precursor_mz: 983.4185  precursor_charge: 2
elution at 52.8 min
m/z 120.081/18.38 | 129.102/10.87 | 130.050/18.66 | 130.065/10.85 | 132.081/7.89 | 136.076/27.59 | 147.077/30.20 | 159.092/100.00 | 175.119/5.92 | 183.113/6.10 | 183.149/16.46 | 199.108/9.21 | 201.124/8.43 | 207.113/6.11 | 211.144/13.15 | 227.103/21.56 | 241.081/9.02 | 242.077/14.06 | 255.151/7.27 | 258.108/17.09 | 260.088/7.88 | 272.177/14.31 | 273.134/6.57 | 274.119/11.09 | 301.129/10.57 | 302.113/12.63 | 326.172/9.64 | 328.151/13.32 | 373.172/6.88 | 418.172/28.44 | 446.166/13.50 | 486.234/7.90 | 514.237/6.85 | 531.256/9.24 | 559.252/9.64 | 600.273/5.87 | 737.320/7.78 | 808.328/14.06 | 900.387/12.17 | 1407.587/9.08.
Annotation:
ion	m/z
y1 +Q	147.077
y6	808.328
y12	1407.587
b3 +GSD	260.088
b4 +W	446.166
b5 +L	559.252
y1-NH3	130.050
y2-H2O	258.108
b3-H2O	242.077
a4	418.172
a5	531.256
int. HY-CO	273.134
int. DW-CO	274.119
int. HY	301.129
int. DW	302.113
imm(Y)	136.076
imm(W)	159.092
Best hit: GSDWLGDQDAIHYMTEQ (highly likely)
Modified residues: none | Formula: C84H120N22O31S | Monoisotopic mass: 1964.8211 Da | Mass error: +0.7 ppm | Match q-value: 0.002 | Protein: Succinate dehydrogenase [ubiquinone] flavoprotein subunit, mitochondrial (Sdha, Q8K2B3) | Position in protein: 129-145 | Protein's organism: Mus musculus | Observed mass: 1964.822 Da | Specificity: one end was not made by the enzyme | Residues whose order the peaks leave open: G1-D3, G6-I11, H12-E16

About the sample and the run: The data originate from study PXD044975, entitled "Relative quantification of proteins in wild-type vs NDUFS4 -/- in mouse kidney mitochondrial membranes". The sample was taken from Mus musculus. Sample conditions: material: kidney mitochondrial membranes; genotype: Ndufs4 knockout (-/-); health: Leigh syndrome model; time: age 4-5 weeks. Protease used: trypsin. For these measurements the instrument was Q Exactive HF and fragmentation was done by HCD.